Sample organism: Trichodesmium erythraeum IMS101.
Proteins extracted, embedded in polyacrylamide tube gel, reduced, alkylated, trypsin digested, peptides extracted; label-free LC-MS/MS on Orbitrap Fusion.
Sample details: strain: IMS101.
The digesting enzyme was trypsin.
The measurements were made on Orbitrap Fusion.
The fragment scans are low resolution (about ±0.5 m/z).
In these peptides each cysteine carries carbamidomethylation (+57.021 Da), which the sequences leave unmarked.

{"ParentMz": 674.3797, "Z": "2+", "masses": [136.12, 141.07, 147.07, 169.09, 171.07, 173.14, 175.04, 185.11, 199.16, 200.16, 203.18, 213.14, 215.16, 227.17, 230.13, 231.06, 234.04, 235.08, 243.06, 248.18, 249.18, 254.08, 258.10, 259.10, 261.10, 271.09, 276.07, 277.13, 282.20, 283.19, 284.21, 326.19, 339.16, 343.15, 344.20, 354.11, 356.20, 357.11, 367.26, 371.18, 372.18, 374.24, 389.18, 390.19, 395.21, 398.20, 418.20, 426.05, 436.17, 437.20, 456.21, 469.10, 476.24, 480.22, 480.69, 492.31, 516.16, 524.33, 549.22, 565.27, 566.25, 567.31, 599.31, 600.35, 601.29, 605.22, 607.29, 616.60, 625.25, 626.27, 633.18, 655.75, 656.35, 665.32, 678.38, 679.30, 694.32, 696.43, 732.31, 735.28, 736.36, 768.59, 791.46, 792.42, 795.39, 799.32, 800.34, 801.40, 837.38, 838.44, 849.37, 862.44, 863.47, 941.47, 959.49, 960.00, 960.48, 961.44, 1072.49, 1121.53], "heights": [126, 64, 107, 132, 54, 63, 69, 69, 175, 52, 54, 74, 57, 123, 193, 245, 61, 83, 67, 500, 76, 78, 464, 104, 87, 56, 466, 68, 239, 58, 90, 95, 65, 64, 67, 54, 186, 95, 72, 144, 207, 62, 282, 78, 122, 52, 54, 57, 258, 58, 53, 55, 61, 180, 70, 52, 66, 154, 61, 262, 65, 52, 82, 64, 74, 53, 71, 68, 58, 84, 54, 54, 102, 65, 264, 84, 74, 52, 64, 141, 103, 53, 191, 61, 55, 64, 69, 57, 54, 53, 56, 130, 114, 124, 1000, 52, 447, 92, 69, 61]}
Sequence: QFIPALLETSTK (confidence 0.99)
Modifications: none
Elemental formula: C62H102N14O19
Calculated mass: 1346.7446 Da
Mass error: +0.2 ppm
Explained intensity: 46%
Backbone bonds with an ion: 8 of 11
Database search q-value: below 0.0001
Species: Trichodesmium erythraeum
Measured neutral mass: 1346.745 Da
Labelled peaks: 147.07 -> y1, 230.13 -> y2-H2O, 231.06 -> y2-NH3, 248.18 -> y2 or a2, 258.10 -> b2-H2O, 276.07 -> b2, 371.18 -> b3-H2O, 372.18 -> b3-NH3, 389.18 -> b3, 390.19 -> b3 isotope, 418.20 -> y4-H2O, 436.17 -> y4, 437.20 -> y4 isotope, 480.22 -> y9^2+, 565.27 -> y5, 566.25 -> y5 isotope, 678.38 -> y6, 679.30 -> y6 isotope, 791.46 -> y7, 792.42 -> y7 isotope, 862.44 -> y8, 941.47 -> y9-H2O, 959.49 -> y9